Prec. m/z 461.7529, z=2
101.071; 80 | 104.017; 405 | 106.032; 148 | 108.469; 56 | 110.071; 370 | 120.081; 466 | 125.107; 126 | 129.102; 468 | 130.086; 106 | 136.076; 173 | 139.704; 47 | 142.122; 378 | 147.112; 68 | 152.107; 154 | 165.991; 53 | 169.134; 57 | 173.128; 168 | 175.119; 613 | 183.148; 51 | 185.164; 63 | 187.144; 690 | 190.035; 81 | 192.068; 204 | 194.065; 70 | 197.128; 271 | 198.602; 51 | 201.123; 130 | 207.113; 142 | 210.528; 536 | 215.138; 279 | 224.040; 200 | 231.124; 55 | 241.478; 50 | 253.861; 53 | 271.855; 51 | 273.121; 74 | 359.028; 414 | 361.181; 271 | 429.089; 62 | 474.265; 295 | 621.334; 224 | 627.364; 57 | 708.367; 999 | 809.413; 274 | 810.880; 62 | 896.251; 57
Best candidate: LTSFLADR
Assignment confidence: near certain, 99%
Other contenders: none in contention
Precursor mass error: -0.8 ppm
Backbone bonds with an ion: 6 of 7
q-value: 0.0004
Order not fixed by the main ion series: A6-D7
Interpreted peaks: y(1) (175.119), y(3) (361.181), y(4) (474.265), y(5) (621.334), y(6) (708.367), y(7) (809.413), b(2) (215.138), y(2)-NH3 (273.121), b(2)-H2O (197.128), a(2) (187.144), immonium F (120.081)

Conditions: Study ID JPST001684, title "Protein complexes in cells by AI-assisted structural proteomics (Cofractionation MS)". The material is from Bacillus subtilis subsp. subtilis str. 168. The sample: strain: 168. Digest: trypsin. The spectra were recorded on Q Exactive.